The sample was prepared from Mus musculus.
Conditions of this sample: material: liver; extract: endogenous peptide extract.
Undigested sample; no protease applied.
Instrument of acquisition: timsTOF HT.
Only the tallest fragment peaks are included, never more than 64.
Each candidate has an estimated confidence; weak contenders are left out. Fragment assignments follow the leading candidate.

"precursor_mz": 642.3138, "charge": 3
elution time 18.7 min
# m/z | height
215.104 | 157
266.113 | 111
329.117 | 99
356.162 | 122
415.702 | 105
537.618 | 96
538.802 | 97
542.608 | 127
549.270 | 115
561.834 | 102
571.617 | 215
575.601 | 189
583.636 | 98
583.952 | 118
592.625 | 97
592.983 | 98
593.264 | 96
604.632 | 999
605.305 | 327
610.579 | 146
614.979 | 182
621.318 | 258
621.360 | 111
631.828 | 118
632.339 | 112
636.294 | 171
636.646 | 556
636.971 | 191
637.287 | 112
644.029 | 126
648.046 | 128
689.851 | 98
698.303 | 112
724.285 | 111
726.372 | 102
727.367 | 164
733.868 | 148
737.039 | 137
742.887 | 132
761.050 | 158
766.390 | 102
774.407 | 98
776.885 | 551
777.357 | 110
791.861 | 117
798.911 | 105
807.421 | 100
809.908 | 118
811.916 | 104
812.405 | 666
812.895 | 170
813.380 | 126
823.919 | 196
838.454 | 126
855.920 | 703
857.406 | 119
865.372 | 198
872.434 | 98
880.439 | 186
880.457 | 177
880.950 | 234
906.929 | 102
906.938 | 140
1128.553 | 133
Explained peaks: {"y2 +YM[Oxidation]": 329.117, "y9": 1128.553, "y10++ +L": 621.318, "y11++ +H": 689.851, "y13++ +SS": 776.885, "y14++ +A": 812.405, "y15++ +S": 855.920, "y16+++ +T": 604.632, "b2 +[Acetyl]-AT": 215.104, "b12++": 605.305, "b15++ +KQM": 798.911, "b16++ +Y": 880.439, "y15-CH4SO++": 823.919, "prec-NH3+++": 636.646}
Putative peptide: [Acetyl]-ATSASSHLNKGIKQMYM[Oxidation]
Reliability: confident
Other candidates: -
Monoisotopic mass: 1923.9183 Da | Precursor error: +0.7 ppm | From protein: Glutamine synthetase (Glul, P15105) | Residues: 2-18 | Measured neutral mass: 1923.920 Da | Stretches of unproven order: N9-I12, K13-M15